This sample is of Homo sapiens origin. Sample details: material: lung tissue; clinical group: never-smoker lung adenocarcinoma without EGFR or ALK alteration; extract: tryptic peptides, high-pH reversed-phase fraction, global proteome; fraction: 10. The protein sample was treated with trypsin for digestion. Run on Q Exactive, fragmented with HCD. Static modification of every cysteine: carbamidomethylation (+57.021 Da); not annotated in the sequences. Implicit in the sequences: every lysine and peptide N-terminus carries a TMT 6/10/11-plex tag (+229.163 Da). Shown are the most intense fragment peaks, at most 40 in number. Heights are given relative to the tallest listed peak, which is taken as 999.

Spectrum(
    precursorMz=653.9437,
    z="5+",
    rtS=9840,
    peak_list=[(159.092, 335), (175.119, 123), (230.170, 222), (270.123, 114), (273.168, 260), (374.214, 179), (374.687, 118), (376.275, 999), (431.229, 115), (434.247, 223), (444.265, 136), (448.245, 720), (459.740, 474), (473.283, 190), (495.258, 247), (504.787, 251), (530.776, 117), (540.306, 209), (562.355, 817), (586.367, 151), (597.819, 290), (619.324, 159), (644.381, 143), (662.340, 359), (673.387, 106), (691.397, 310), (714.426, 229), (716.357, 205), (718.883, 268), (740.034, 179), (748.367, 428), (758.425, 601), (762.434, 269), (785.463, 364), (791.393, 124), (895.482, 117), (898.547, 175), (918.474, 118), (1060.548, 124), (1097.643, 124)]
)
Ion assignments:
ion	m/z
y1+	376.275
y2+	562.355
b6++	448.245
b5+	758.425
b10++	662.340
Imm-W	159.092
y3+	691.397
b9++	597.819
y4+	762.434
b11++	718.883
y2-NH3++	273.168
b7++	504.787
whole tag	230.170
b8++	540.306
b18+++	716.357
b19+++	740.034
b4+	644.381
b2+	444.265
b6+	895.482
y3-H2O+	673.387
Call: VDTVNHLADELINSGHSDAATIAEWK isolated at M+1 (fairly high, 85%) or other (very low, 15%)
Modifications: only the fixed ones
Matched intensity: 64%
Source protein: Spectrin beta chain, non-erythrocytic 1 (SPTBN1, Q01082)
Location: 1755-1780
Neutral mass: 3264.682 Da (M+1 peak)